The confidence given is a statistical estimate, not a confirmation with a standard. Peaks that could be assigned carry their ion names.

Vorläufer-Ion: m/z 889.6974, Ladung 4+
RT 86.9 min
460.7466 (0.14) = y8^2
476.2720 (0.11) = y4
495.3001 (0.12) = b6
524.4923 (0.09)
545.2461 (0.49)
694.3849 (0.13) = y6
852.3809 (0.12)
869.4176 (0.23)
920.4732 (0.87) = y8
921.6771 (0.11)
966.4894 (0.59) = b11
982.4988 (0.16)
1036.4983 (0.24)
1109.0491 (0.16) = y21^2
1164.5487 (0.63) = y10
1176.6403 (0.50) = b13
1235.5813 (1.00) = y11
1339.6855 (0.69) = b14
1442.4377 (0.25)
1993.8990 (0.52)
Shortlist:
  IGGGPLGEGLDPLYPGGAFDPLNLAEDPEAFSELK: high
Mods: none
Elemental formula: C162H243N37O53
Observed mass: 3554.760 Da

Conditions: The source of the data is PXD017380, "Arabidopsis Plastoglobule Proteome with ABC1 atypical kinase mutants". The specimen is from Arabidopsis thaliana. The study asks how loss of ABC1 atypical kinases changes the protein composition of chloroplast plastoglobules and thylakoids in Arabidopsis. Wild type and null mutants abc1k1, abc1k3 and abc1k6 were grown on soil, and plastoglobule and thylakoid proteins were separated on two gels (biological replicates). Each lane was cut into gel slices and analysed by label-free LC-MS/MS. Cleavage enzyme: trypsin. The instrument was Q Exactive.